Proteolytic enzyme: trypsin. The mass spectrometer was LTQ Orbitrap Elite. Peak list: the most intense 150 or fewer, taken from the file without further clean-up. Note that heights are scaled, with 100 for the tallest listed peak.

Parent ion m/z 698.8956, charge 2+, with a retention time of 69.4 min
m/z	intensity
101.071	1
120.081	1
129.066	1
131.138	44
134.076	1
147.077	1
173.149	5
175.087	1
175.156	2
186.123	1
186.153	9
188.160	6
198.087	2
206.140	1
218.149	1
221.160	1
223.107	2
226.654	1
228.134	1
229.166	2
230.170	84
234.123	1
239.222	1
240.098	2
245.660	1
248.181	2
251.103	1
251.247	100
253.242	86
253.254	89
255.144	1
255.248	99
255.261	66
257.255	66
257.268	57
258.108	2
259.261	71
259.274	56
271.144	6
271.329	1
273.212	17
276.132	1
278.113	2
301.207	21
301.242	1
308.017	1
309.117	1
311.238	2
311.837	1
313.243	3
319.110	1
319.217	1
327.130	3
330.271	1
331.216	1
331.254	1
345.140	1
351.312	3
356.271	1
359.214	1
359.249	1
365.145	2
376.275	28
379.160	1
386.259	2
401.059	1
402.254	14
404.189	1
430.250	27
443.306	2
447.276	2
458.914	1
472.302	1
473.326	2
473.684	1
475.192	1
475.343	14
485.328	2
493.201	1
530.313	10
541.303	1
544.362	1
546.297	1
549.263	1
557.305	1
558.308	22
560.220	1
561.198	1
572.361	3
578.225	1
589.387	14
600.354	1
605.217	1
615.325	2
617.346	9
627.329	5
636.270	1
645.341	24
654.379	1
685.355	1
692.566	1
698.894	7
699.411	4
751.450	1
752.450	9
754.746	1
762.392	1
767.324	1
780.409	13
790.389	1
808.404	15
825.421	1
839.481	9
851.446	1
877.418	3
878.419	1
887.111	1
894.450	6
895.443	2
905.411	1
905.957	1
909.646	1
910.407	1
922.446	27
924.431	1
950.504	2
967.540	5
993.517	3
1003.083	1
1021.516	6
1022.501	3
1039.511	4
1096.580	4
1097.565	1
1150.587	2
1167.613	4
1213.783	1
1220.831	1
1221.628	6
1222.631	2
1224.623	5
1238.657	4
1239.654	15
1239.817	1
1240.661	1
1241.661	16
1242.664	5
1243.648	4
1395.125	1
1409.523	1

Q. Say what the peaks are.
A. y1 +K[TMT6plex] (376.28) | y2 +V (475.34) | y3 +N (589.39) | y4 +Y (752.45) | y5 +S (839.48) | y6 +Q (967.54) | y7 +E (1096.58) | b1 +[TMT6plex]-A (301.21) | b2 +E (430.25) | b3 +Q (558.31) | b4 +S (645.34) | b5 +Y (808.40) | b6 +N (922.45) | b7 +V (1021.52) | y1-NH3 (359.25) | y3-NH3 (572.36) | b4-H2O (627.33) | b5-H2O (790.39) | b6-NH3 (905.41) | a1 (273.21) | a2 (402.25) | a3 (530.31) | a4 (617.35) | a5 (780.41) | a6 (894.45) | a7 (993.52) | precursor^2 (698.89) | int. EQS-H2O (327.13) | int. EQS (345.14) | int. SYN (365.15) | int. QSY (379.16) | int. QSYN (493.20) | Imm-Q (101.07) | tag ion (230.17) | tag reporter (131.14)

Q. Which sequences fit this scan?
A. [TMT6plex]-AEQSYNVK[TMT6plex]
Estimated confidence: 0.99
Also possible: -

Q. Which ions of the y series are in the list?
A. y1, y2, y3, y4, y5, y6 and y7.